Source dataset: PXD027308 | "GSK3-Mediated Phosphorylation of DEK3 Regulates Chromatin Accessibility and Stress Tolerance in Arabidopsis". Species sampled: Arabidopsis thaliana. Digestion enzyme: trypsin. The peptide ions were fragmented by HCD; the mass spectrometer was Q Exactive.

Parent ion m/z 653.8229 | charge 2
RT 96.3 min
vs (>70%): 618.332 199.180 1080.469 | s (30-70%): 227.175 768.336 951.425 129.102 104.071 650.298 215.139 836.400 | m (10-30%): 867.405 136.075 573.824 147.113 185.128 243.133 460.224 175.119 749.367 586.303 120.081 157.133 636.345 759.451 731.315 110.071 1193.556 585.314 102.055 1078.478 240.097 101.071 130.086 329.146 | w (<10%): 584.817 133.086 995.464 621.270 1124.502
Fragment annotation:
175.119: y1 +R
460.224: y4 +NGN
650.298: y5 +W[Trp->Kynurenin]
749.367: y6 +V
836.400: y7 +S
951.425: y8 +D
1080.469: y9 +E
1193.556: y10 +L
227.175: b2 +IL
199.180: a2
102.055: E immonium
Candidates:
1. ILEDSVW[Trp->Kynurenin]NGNR (prob. 0.90)
Chemical formula: C55H87N17O20; Mass error: -0.1 ppm; Matched intensity: 40%; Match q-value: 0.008